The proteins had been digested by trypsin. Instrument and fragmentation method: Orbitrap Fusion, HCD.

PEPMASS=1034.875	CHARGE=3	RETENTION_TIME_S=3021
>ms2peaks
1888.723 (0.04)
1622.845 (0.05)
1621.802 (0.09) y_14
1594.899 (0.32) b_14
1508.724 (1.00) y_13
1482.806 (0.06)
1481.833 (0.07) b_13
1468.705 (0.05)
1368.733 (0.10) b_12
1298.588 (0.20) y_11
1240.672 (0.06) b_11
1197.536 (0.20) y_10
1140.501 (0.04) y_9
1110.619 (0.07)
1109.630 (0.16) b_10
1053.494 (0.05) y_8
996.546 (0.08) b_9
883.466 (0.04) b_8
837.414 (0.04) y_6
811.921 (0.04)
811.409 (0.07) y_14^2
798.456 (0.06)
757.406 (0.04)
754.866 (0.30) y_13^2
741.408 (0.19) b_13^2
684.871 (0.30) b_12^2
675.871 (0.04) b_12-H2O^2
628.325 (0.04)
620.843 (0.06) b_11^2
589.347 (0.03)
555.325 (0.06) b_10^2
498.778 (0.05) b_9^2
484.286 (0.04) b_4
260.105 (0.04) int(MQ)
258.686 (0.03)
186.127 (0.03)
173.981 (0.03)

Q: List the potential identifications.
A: LRVDGNLDLLMQLLPITGSSEYQELER
Chance of being right: 0.99

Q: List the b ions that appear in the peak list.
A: b4, b8, b9, b10, b11, b12, b13 and b14.

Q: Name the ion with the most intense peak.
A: Identity of m/z 1508.724: y_13 - the last 13 residues (PITGSSEYQELER), charge 1+.

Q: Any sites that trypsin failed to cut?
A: The missed-cleavage count is 1, with no cut after R2.